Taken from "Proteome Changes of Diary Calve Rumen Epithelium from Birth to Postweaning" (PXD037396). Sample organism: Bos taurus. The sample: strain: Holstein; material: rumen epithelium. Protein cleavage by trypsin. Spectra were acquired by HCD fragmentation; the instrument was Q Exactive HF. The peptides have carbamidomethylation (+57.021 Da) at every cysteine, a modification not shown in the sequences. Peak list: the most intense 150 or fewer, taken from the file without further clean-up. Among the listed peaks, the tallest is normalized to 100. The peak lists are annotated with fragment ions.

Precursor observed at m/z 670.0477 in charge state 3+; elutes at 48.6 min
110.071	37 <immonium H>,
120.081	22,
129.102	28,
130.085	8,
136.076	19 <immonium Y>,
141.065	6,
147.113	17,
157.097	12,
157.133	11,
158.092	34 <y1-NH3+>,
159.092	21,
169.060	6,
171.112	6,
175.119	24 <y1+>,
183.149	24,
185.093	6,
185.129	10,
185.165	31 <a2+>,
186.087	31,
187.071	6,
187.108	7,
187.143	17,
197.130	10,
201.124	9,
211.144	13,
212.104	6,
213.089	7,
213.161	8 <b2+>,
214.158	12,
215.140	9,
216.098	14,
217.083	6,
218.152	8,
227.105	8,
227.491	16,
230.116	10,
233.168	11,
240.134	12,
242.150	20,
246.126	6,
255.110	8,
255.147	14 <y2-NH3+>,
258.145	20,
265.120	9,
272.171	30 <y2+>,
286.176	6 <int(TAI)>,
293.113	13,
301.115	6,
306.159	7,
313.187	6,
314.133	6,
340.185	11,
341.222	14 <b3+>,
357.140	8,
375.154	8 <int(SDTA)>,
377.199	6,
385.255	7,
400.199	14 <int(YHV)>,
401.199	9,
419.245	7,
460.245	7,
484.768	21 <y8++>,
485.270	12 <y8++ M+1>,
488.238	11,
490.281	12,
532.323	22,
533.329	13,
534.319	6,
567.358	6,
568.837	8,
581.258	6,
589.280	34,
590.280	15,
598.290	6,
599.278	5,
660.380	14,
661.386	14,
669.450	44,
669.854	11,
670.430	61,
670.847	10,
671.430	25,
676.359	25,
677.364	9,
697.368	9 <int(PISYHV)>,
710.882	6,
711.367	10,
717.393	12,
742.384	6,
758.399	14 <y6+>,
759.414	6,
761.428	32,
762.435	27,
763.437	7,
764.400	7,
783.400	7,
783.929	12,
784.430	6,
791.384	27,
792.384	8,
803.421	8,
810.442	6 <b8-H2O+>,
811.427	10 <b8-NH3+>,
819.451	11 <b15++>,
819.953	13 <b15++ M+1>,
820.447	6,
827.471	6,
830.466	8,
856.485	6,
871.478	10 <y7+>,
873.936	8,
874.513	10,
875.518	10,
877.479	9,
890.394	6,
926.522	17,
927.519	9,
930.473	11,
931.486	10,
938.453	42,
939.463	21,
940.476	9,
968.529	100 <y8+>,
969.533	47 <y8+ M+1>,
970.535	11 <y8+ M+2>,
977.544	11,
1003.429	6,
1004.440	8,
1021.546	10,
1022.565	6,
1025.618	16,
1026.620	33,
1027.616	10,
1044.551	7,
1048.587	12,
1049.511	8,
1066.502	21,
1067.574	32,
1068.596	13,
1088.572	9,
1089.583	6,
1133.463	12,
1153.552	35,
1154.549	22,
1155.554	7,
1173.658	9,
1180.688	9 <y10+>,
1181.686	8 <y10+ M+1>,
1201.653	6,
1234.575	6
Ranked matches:
1) VLQLSDTAIVPISYHVPR, confident
Modified residues: none; Elemental formula: C92H150N24O26; Theoretical neutral mass: 2007.1153 Da; Matched intensity: 25%; Cleavages seen: 9 of 17; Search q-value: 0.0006; Source protein: Coronin-7 (CORO7, Q0V8F1); Position in protein: 330-347; Order taken from the database: V1-L2, L4-A8, I9-V10, S13-H15